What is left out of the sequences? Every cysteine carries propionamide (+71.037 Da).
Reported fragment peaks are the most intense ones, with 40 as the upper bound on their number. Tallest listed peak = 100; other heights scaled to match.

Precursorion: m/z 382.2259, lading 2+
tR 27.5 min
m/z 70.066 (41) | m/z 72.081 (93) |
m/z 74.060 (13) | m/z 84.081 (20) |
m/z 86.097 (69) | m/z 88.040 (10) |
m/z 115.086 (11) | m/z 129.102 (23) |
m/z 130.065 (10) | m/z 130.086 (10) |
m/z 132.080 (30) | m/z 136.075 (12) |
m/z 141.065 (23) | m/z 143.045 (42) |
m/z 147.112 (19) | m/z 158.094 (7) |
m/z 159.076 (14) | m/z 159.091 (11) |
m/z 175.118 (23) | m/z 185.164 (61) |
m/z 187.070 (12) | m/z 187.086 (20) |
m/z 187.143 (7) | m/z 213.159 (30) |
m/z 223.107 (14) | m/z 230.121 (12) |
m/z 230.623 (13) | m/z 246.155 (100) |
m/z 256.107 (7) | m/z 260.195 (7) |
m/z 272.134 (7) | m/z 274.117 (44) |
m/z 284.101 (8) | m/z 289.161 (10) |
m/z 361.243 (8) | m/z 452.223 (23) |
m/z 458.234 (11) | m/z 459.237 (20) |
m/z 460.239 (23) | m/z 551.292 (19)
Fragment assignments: 175.12 is y1 | 289.16 is y3 | 452.22 is y4 | 551.29 is y5 | 213.16 is b2 | 158.09 is y1-NH3 | 272.13 is y3-NH3 | 185.16 is a2 | 72.08 is V immonium | 86.10 is L/I immonium | 136.08 is Y immonium
Best match: VLVYGGR
Posterior probability: 0.99
Alternative assignments: none found
Modified residues: none | Formula: C35H58N10O9 | Precursor error: -2.1 ppm | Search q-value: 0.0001 | Protein: Dihydropteridine reductase (QDPR, P09417) | Position in protein: 13-19 | Measured neutral mass: 762.437 Da | Stretches of unproven order: V1-L2

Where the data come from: Biological source: Homo sapiens. Sample conditions: material: brain tissue, Brodmann area 39; extract: sarkosyl-insoluble fraction; clinical group: corticobasal degeneration. Protease: trypsin. Acquired on Q Exactive HF with HCD.